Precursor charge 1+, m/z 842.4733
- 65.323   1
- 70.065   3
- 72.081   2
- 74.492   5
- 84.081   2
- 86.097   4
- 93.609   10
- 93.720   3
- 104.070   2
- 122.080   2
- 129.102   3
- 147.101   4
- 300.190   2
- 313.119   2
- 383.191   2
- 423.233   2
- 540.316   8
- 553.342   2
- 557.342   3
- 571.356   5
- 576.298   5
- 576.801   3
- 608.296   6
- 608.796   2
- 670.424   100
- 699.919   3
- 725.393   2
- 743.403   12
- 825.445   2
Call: GDIPVSRV, probability 95%
Calculated mass: 841.4658 Da | Precursor error: +0.3 ppm | Matched intensity: 63% | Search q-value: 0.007 | Protein match: ADP-ribosylation factor-binding protein GGA2 (GGA2, Q9UJY4) | Protein positions: 329-336 | Taxon: Homo sapiens | Precursor neutral mass: 841.466 Da | Stretches of unproven order: G1-D2, V5-R7
Interpreted peaks: immonium P = 70.065 | immonium V = 72.081 | immonium L/I = 86.097 | b4 = 383.191 | y5-NH3 = 540.316 | y5 = 557.342 | y6 = 670.424 | b7 = 725.393 | parent-NH3 = 825.445

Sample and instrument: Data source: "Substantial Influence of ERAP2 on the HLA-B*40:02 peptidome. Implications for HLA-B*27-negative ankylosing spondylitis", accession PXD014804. The sample was obtained from Homo sapiens. The study asks how the aminopeptidase ERAP2 shapes the peptide repertoire presented by HLA-B*40:02, an MHC class I allele linked to ankylosing spondylitis. HLA-B*40:02-bound peptides from wild-type and CRISPR ERAP2-knockout C1R-B*40:02 transfectant cells were compared by label-free quantitative LC-MS/MS, with three independent preparations per cell line. Enzyme: none (no digestion step). The mass spectrometer used was Q Exactive, with HCD as the fragmentation method.